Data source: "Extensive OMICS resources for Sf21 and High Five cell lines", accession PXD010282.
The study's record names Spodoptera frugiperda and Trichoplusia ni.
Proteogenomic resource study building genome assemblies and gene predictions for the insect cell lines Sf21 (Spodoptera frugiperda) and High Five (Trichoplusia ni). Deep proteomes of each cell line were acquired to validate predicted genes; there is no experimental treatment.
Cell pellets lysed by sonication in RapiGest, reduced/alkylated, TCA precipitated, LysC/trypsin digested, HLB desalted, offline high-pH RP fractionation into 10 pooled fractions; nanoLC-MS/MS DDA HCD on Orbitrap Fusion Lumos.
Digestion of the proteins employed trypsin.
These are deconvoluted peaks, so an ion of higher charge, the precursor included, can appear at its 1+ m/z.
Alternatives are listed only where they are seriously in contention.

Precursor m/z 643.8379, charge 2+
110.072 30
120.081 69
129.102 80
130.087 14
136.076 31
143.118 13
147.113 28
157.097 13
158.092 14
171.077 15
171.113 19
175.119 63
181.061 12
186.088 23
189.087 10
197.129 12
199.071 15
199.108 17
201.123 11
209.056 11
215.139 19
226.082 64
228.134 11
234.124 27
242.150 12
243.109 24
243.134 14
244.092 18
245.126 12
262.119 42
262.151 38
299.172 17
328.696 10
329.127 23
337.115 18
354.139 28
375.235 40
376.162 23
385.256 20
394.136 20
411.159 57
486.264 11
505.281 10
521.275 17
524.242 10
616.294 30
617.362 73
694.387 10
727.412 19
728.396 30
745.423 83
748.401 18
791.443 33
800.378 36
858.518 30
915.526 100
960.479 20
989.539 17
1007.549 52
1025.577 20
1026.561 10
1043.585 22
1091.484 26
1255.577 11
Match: ENQGLQIEISR
Conf.: 99%
Modifications: none
Elemental formula: C53H91N17O20
Intensity explained: 50%
Bond coverage: 7 of 10
Observed mass: 1285.661 Da
Labelled peaks:
143.118: int GL-CO
158.092: y1-NH3
171.113: int GL
175.119: y1
186.088: int QG
201.123: int IS
215.139: int IE-CO
226.082: b2-H2O
242.150: int LQ
243.109: int NQ
243.134: int IE
244.092: b2
245.126: y2-NH3
262.151: y2
299.172: int QGL
354.139: b3-H2O
375.235: y3
411.159: b4-H2O
486.264: y4-H2O
524.242: b5-H2O
617.362: y5
727.412: y6-H2O
728.396: y6-NH3
745.423: y6
915.526: y8
1025.577: y9-H2O
1026.561: y9-NH3
1043.585: y9